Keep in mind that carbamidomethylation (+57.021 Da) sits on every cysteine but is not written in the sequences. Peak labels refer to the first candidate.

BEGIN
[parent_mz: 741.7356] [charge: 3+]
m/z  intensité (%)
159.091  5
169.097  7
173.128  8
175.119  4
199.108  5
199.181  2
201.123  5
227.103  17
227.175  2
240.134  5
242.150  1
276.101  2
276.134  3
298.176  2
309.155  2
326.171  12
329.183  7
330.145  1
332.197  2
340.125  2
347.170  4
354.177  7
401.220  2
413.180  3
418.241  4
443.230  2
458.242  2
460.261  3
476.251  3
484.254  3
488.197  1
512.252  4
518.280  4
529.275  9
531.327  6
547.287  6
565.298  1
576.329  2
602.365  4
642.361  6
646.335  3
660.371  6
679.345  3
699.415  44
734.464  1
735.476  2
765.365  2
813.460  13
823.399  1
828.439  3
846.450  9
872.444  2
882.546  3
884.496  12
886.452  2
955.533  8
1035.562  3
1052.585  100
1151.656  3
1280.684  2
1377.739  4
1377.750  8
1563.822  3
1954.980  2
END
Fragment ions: {"y1": 175.119, "y4": 418.241, "y5": 531.327, "y6": 602.365, "y7": 699.415, "y8": 813.460, "y9": 884.496, "y10": 955.533, "y11": 1052.585, "y12": 1151.656, "y12(2+)": 576.329, "y14": 1377.750, "y15": 1563.822, "b2": 201.123, "b3": 329.183, "b4": 476.251, "b5": 547.287, "b6": 660.371, "b7": 846.450, "y11-NH3": 1035.562, "y11-NH3(2+)": 518.280, "b4-H2O": 458.242, "b5-H2O": 529.275, "b6-H2O": 642.361, "b7-H2O": 828.439, "a2": 173.128, "int PA": 169.097, "int PE-CO": 199.108, "int PE": 227.103, "int PAA": 240.134, "int IQ": 242.150, "int QF": 276.134, "int PEV": 326.171, "int FAL": 332.197, "int QFA": 347.170, "int PAAN": 354.177, "int WPE": 413.180, "int WPEV": 512.252, "int PEVPAA": 565.298, "Imm-W": 159.091}
Top hit: SIQFALWPEVPAANPALTAAR - 0.99
PTMs: none | Elemental formula: C103H159N27O28 | Calculated mass: 2222.1848 Da | Error: +0.1 ppm | Matched intensity: 88% | Bonds covered: 16 of 20 | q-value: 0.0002 | Organism: Sordaria macrospora

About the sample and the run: Taxonomy: Sordaria macrospora. The sample: material: mycelium; medium: biomalt maize medium (BMM), liquid; time: 3 days growth; extract: anti-TagRFP-T pulldown, in-gel tryptic digest. Digestion was done with trypsin. Data acquired on Q Exactive HF. The software merged each recognised isotope cluster into one peak at charge 1.